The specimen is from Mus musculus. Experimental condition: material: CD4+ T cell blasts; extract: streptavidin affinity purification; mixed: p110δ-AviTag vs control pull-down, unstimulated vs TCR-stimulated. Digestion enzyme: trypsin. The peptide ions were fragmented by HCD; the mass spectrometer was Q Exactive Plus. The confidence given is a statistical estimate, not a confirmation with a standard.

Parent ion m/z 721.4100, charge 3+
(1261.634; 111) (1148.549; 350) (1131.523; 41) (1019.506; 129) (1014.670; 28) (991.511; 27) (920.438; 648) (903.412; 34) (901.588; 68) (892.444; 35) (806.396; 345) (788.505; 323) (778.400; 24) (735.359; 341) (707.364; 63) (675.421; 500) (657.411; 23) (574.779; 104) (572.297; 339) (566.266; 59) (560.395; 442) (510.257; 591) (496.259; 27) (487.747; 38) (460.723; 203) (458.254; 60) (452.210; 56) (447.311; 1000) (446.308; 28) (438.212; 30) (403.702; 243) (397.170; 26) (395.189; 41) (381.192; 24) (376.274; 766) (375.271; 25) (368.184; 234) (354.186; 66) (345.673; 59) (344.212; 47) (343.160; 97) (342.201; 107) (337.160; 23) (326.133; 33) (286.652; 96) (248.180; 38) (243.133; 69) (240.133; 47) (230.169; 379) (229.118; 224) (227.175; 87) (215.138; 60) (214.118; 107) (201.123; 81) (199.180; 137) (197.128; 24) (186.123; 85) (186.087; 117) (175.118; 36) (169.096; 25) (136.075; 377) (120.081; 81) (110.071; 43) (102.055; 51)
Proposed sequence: (tmt)-NNNYANVELIIDIAK(tmt) - low; else (tmt)-NNNYANVELILDIAK(tmt) - low
The sequence fits with Ile and with Leu.
Measured neutral mass: 2161.208 Da
Ions assigned under the best match: 376.274 y1, 447.311 y2, 560.395 y3, 675.421 y4, 788.505 y5, 901.588 y6, 1014.670 y7, 344.212 b1, 458.254 b2, 572.297 b3, 735.359 b4, 806.396 b5, 920.438 b6, 1019.506 b7, 1148.549 b8, 1261.634 b9, 657.411 y4-H2O, 903.412 b6-NH3, 1131.523 b8-NH3, 707.364 a4, 778.400 a5, 892.444 a6, 991.511 a7, 186.087 internal-AN, 186.123 internal-NV-CO, 199.180 internal-LI-CO, 201.123 internal-VE-CO, 214.118 internal-NV, 215.138 internal-EL-CO, 227.175 internal-LI, 229.118 internal-VE, 243.133 internal-EL, 342.201 internal-VEL, 343.160 internal-NVE, 102.055 imm. E, 136.075 imm. Y, 230.169 tag ion